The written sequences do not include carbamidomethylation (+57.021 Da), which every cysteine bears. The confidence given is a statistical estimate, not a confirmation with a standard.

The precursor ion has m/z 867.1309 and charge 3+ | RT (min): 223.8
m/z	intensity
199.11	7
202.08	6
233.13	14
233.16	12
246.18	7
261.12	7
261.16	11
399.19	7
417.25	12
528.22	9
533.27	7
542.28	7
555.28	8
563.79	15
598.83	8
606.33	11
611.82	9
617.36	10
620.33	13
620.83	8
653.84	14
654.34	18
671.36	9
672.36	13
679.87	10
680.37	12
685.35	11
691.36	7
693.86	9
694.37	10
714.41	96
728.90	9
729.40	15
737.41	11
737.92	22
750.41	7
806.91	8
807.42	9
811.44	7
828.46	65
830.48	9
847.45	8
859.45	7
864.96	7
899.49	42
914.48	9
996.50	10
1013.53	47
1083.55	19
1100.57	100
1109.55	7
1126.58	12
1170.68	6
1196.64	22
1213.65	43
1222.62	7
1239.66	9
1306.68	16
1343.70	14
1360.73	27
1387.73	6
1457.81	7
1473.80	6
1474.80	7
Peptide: (carb)-APTEEGKKELLFLSNANPSLLER (probable, 90%)
Calculated mass: 2598.3653 Da
Precursor error: +2.1 ppm
Matched intensity: 69%
Bond coverage: 10 of 22
Taxon: Homo sapiens
Neutral mass: 2598.371 Da
Residues whose order the peaks leave open: A1-L10, S19-L20, L21-R23
Ions assigned:
199.11	7	int(PT)
202.08	6	int(SN)
233.13	14	?
233.16	12	int(LF-28)
246.18	7	?
261.12	7	?
261.16	11	int(LF)
399.19	7	?
417.25	12	y3
528.22	9	?
533.27	7	?
542.28	7	?
555.28	8	b10-17(2+)
563.79	15	b10(2+)
598.83	8	?
606.33	11	?
611.82	9	b11-17(2+)
617.36	10	y5
620.33	13	b11(2+)
620.83	8	?
653.84	14	?
654.34	18	?
671.36	9	?
672.36	13	?
679.87	10	?
680.37	12	?
685.35	11	b12-17(2+)
691.36	7	?
693.86	9	b12(2+)
694.37	10	b12(2+) iso1
714.41	96	y6
728.90	9	y13-17(2+)
729.40	15	y13-17(2+) iso1
737.41	11	?
737.92	22	?
750.41	7	b13(2+)
806.91	8	?
807.42	9	?
811.44	7	y7-17
828.46	65	y7
830.48	9	?
847.45	8	?
859.45	7	?
864.96	7	?
899.49	42	y8
914.48	9	?
996.50	10	y9-17
1013.53	47	y9
1083.55	19	y10-17
1100.57	100	y10
1109.55	7	b10-17
1126.58	12	b10
1170.68	6	?
1196.64	22	?
1213.65	43	y11
1222.62	7	b11-17
1239.66	9	b11
1306.68	16	?
1343.70	14	y12-17
1360.73	27	y12
1387.73	6	?
1457.81	7	?
1473.80	6	y13
1474.80	7	y13 iso1

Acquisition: This one is from Homo sapiens. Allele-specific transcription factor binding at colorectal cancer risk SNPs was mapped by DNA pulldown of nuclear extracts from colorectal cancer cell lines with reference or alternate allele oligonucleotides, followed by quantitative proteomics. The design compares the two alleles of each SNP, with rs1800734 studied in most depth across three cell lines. Proteolytic enzyme: trypsin. For these spectra the fragmentation method was HCD.